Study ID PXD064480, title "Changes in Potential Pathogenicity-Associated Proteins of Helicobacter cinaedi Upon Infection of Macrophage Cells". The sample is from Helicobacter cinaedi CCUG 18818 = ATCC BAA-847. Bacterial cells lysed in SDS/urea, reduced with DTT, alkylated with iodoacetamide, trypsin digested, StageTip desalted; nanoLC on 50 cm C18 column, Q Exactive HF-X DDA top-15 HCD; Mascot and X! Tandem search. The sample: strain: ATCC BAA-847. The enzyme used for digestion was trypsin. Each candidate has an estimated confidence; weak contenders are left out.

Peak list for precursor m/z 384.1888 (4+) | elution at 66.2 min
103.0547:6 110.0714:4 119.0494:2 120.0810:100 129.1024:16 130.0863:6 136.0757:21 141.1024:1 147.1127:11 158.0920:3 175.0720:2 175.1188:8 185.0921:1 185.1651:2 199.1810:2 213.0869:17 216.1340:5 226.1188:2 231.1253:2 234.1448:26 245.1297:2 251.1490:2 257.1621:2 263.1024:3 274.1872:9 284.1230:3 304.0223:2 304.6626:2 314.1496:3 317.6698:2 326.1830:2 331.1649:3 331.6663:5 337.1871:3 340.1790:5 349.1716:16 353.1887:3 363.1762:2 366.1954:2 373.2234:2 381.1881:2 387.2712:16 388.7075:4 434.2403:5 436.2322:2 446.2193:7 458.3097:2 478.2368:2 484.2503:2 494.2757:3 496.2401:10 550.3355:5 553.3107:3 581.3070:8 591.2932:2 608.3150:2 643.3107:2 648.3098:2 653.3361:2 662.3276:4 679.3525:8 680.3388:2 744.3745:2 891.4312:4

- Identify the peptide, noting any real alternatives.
  DKHLNAPDFFDSK
ID confidence: 99%

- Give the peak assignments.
  120.0810 (F immonium); 234.1448 (y2); 213.0869 (PD internal); 129.1024 (y1-H2O); 349.1716 (y3); 147.1127 (y1); 496.2401 (y4); 679.3525 (b6); 446.2193 (b8(2+)); 130.0863 (y1-NH3); 331.6663 (b6-NH3(2+)); 216.1340 (a2); 340.1790 (b6(2+)); 110.0714 (H immonium); 662.3276 (b6-NH3); 891.4312 (b8); 388.7075 (b7(2+)); 331.1649 (y3-H2O); 494.2757 (b4); 284.1230 (APD internal); 263.1024 (DF internal); 363.1762 (b3-H2O); 608.3150 (b5); 251.1490 (HL internal); 591.2932 (b5-NH3); 226.1188 (b2-H2O); 436.2322 (HLNA internal); 304.6626 (b5(2+)); 643.3107 (y5); 381.1881 (b3); 185.0921 (PD-CO internal)

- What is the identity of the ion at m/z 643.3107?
  It is y5 at m/z 643.3107: the last 5 residues (FFDSK), charge 1+.

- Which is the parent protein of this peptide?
  YceI-like domain protein (HCBAA847_0086, A0AAI8QF86), residues 82 to 94.